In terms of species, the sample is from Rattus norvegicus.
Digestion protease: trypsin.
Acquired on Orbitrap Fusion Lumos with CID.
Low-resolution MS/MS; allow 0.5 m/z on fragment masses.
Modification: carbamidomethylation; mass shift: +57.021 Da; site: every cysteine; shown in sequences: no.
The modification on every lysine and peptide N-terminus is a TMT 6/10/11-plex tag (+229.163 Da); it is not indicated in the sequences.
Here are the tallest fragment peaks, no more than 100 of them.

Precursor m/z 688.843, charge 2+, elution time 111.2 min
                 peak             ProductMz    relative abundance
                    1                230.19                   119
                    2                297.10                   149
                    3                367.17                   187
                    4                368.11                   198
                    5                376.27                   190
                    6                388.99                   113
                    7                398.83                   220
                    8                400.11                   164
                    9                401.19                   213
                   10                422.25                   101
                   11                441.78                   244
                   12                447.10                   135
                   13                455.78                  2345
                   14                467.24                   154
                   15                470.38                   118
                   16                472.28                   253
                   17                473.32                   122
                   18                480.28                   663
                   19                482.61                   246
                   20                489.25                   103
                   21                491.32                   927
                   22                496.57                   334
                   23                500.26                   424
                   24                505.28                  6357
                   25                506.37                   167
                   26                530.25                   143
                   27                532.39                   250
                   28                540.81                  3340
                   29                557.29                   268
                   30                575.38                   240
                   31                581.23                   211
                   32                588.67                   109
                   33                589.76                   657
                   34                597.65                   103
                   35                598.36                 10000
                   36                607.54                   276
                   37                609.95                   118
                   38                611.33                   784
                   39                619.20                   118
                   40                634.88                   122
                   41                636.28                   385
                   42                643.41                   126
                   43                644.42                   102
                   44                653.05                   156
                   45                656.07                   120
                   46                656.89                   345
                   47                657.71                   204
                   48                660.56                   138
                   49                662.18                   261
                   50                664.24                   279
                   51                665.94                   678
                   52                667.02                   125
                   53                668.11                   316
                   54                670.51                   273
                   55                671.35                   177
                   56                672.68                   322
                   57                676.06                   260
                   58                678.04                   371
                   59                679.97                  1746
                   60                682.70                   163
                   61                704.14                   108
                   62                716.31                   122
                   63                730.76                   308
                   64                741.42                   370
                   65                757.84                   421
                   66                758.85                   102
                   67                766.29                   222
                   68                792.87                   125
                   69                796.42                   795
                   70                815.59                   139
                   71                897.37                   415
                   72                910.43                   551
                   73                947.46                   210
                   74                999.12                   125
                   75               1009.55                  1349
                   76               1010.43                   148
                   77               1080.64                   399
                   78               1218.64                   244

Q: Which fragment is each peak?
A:
581.23 → y5
766.29 → y7
897.37 → y8
480.28 → b2
611.33 → b3
796.42 → b5
910.43 → b6
455.78 → b6++
1009.55 → b7
505.28 → b7++
1080.64 → b8
540.81 → b8++
598.36 → b9++
679.97 → prec-H2O++

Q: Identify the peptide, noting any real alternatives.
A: HIMGQNVADY [very high, 99%]

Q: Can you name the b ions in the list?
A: b2, b3, b5, b6, b7, b8 and b9.